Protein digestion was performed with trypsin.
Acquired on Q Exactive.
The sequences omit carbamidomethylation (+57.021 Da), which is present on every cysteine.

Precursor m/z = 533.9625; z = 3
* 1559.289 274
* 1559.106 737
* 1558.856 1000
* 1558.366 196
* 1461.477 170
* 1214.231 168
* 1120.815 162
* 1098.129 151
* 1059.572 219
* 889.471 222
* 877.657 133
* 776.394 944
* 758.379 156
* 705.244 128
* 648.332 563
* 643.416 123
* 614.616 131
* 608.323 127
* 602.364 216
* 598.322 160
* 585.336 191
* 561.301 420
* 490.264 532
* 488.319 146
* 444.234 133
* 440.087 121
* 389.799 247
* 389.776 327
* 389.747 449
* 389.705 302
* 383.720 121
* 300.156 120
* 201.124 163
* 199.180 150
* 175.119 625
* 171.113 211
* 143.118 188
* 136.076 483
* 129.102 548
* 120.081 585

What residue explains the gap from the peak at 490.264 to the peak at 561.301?
With a residue mass of 71.037, alanine (A) matches the gap of 71.037.

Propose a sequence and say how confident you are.
VAELQGILGASATVDR [near certain, 99%]

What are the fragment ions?
mz,ion
776.394,y8
175.119,y1
648.332,y6
490.264,y4
561.301,y5
889.471,y9
1059.572,y11
171.113,b2
143.118,a2
598.322,b6
758.379,y8-H2O
300.156,b3